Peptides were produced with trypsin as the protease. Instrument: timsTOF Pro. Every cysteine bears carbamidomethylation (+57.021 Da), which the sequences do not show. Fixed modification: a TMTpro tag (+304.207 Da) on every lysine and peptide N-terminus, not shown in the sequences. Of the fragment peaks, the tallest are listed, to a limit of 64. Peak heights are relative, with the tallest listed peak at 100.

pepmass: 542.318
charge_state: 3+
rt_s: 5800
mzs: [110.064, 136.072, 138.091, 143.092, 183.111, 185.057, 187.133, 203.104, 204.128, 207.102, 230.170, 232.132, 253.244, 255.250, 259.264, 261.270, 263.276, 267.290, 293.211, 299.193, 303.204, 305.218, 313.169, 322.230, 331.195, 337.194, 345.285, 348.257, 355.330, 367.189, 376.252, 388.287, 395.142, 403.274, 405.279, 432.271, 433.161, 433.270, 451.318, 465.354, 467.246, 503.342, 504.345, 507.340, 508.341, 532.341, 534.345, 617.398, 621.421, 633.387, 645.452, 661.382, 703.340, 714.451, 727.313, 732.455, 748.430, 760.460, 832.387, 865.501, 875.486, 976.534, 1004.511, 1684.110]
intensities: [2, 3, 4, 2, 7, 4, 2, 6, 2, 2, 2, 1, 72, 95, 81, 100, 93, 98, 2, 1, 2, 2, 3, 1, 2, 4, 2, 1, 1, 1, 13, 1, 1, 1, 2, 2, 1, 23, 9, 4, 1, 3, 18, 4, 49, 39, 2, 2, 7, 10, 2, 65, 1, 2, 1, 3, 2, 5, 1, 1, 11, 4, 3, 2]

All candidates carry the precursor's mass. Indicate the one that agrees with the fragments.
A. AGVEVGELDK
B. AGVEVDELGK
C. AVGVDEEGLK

The peptide is AGVEVDELGK (B). Counting the matched b and y ions gives 7 for A, 11 for B and 6 for C.

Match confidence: 99%
Identified fragments: 661.382 b4+ | 508.341 y2+ | 532.341 b3+ | 433.270 b2+ | 504.345 a3+ | 376.252 b1+ | 875.486 b6+ | 633.387 a4+ | 451.318 y1+ | 621.421 y3+ | 760.460 b5+ | 732.455 y4-H2O+ | 1004.511 b7+ | 405.279 a2+ | 865.501 y5+ | 348.257 a1+